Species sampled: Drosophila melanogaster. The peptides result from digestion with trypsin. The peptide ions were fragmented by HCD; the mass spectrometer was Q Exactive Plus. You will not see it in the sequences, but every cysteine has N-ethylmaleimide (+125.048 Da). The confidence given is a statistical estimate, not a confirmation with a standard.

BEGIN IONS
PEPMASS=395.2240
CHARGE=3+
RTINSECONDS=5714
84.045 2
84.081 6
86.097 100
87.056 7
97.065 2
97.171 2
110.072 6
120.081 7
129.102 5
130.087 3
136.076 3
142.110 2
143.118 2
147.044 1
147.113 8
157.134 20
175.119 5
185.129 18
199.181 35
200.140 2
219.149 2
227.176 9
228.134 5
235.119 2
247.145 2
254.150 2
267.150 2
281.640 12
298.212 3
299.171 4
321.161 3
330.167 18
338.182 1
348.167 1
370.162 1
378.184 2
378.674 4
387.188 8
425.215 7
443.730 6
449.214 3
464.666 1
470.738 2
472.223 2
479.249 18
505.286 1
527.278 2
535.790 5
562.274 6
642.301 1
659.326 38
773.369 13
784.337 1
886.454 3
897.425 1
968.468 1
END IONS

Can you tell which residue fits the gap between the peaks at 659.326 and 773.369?
Measured gap 114.043 versus residue mass 114.043: a match to asparagine (N).

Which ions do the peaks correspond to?
- 175.119: y1
- 338.182: y2
- 425.215: y3
- 562.274: y4
- 281.640: y4^2+
- 659.326: y5
- 330.167: y5^2+
- 773.369: y6
- 387.188: y6^2+
- 886.454: y7
- 443.730: y7^2+
- 479.249: y8^2+
- 535.790: y9^2+
- 227.176: b2
- 298.212: b3
- 642.301: y5-17
- 378.184: y6-18^2+
- 378.674: y6-17^2+
- 470.738: y8-17^2+
- 527.278: y9-17^2+
- 199.181: a2
- 157.134: int. LA-28
- 185.129: int. LA
- 200.140: int. LN-28
- 228.134: int. LN
- 235.119: int. PH
- 299.171: int. ALN
- 86.097: immonium L/I
- 87.056: immonium N
- 110.072: immonium H
- 136.076: immonium Y

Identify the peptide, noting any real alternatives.
#1 LLALNPHSYR (confidence 0.99)

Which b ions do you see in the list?
b2 and b3.

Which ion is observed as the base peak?
The ion at m/z 86.097 is immonium L/I, corresponding to the immonium ion of leucine or isoleucine.

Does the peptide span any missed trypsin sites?
Count: 0.

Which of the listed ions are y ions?
y1, y2, y3, y4, y5, y6, y7, y8 and y9.